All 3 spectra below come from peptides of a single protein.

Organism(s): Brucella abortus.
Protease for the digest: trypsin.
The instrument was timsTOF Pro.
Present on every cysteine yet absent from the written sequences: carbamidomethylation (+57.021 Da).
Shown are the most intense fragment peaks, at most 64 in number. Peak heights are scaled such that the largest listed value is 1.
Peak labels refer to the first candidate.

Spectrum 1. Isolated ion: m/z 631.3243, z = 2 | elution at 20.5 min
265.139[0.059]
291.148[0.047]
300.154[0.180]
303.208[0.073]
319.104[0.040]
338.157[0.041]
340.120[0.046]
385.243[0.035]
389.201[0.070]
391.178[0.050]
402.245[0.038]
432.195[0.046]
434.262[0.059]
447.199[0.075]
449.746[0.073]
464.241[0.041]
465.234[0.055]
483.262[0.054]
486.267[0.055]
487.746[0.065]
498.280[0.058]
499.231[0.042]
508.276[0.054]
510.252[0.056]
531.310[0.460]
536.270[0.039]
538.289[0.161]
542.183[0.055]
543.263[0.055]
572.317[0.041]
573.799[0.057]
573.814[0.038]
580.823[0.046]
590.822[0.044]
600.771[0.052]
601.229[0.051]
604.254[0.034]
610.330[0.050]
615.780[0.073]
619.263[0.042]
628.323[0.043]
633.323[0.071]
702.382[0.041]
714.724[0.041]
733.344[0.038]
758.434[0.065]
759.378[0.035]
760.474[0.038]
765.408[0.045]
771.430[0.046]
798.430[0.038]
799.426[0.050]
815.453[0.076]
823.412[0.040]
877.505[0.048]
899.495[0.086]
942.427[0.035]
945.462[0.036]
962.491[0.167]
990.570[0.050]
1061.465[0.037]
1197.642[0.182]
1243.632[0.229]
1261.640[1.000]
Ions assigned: 303.208 y2 +KR, 434.262 y3 +M, 531.310 y4 +P, 758.434 y6 +NI, 815.453 y7 +G, 962.491 y8 +M(+15.99), 538.289 y9^2 +I, 573.814 y10^2 +A, 300.154 b3 +DAI, 447.199 b4 +M(+15.99), 798.430 y7-NH3, 945.462 y8-NH3, 601.229 b6-NH3, 1261.640 precursor
Hits:
* DAIM(+15.99)GNIPMKR - 0.99

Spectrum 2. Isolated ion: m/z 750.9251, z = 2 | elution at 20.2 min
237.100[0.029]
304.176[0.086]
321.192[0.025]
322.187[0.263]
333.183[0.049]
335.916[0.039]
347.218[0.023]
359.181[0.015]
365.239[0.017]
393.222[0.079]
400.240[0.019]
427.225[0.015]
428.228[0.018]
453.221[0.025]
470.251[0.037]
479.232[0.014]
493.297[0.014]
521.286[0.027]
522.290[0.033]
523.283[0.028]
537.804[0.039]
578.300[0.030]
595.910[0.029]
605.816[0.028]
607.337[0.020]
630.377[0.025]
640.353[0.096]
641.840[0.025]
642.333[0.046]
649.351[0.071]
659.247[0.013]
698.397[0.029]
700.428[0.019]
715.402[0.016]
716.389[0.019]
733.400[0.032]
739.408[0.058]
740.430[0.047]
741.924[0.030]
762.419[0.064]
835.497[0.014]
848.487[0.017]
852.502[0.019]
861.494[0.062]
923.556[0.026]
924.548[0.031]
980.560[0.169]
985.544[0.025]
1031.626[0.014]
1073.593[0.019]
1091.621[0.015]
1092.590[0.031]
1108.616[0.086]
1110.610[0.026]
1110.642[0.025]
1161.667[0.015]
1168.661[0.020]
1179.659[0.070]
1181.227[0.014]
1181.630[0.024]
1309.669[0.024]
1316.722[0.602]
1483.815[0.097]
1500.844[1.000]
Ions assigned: 333.183 y3 +GTR, 470.251 y4 +H, 640.353 y6 +GL, 739.408 y7 +V, 852.502 y8 +I, 923.556 y9 +A, 980.560 y10 +G, 1108.616 y11 +Q, 1179.659 y12 +A, 1316.722 y13 +H, 715.402 y14^2 +L, 322.187 b3 +ALH, 393.222 b4 +A, 521.286 b5 +Q, 578.300 b6 +G, 649.351 b7 +A, 762.419 b8 +I, 861.494 b9 +V, 1168.661 b12 +GLH, 453.221 y4-NH3, 1161.667 y12-H2O, 304.176 b3-H2O, 741.924 precursor-H2O^2, 1500.844 precursor
Hits:
* ALHAQGAIVGLHGTR - 0.99

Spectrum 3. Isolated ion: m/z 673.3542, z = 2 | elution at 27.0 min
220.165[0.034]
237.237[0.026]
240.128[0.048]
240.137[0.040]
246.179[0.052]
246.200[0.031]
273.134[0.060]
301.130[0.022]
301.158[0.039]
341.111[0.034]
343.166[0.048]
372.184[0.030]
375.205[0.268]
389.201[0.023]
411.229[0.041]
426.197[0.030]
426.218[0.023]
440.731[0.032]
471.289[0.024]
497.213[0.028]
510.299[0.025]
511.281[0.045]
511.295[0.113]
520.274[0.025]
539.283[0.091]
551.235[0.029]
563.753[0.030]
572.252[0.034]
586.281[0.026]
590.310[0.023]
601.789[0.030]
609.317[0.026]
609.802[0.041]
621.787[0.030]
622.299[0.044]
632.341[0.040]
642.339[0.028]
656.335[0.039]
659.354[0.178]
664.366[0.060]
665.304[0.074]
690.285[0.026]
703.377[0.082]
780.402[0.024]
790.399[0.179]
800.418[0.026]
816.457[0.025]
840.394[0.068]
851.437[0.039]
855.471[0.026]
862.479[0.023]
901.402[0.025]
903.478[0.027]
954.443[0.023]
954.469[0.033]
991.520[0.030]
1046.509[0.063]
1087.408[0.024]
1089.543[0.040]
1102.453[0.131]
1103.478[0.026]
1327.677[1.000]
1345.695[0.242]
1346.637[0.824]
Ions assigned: 375.205 y3 +PMK, 659.354 y6 +GNI, 790.399 y7 +M, 903.478 y8 +I, 1089.543 y10 +DA, 609.317 y11^2 +K, 372.184 b3 +QKD, 240.137 b2-NH3, 426.197 b4-NH3, 539.283 b5-NH3, 840.394 b8-H2O, 954.469 b9-NH3, 1345.695 precursor
Hits:
* QKDAIMGNIPMK - 0.99

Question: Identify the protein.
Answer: 3-oxoacyl-[acyl-carrier-protein] reductase (fabG, Q57EQ9).

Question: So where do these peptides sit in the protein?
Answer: ALHAQGAIVGLHGTR (25-39), QKDAIMGNIPMK (197-208), DAIMGNIPMKR (199-209).

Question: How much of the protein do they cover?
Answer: In residues: 28 of 245, or 11%.